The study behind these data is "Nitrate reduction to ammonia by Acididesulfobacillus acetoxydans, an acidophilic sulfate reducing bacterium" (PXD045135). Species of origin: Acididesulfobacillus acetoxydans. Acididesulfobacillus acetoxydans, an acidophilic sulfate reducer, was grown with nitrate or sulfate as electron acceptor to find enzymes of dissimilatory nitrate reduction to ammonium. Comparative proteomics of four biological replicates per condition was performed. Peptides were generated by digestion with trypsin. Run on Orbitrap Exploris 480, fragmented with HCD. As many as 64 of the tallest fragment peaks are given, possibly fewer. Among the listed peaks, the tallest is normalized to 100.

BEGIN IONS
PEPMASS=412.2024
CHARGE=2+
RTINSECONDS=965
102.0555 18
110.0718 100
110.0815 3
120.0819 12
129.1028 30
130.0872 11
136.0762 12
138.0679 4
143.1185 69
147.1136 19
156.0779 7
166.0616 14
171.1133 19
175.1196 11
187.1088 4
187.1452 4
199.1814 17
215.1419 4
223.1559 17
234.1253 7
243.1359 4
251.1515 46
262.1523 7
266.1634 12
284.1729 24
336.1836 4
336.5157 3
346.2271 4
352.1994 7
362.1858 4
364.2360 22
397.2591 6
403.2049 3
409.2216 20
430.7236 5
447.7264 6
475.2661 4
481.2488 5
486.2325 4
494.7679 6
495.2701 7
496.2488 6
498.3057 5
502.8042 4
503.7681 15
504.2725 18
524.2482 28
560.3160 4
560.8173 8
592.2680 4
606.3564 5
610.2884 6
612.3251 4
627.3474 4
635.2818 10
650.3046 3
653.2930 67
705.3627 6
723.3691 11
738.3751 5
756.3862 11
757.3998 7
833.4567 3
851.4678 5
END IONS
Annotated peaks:
175.1196  y1+
262.1523  y2+
409.2216  y3+
524.2482  y4+
653.2930  y5+
171.1133  b2+
635.2818  y5-H2O+
143.1185  a2+
102.0555  imm(E)
120.0819  imm(F)
Peptide call: GLEDFSR
Confidence: 0.99
Runners-up: nothing close
Mods: none; Formula: C35H54N10O13; Matched intensity: 32%; From protein: PrkA serine protein kinase C-terminal domain (DEACI_1900, A0A8S0XBH5); Taxon: Acididesulfobacillus acetoxydans; Residues the ladder does not order: G1-L2
Likely also present: LLHLEETLHK, 3+, precursor 411.57. Ions: y1+ 147.1136, y2+ 284.1729, b3+ 364.2360, y3+ 397.2591, y4+ 498.3057, y5+ 627.3474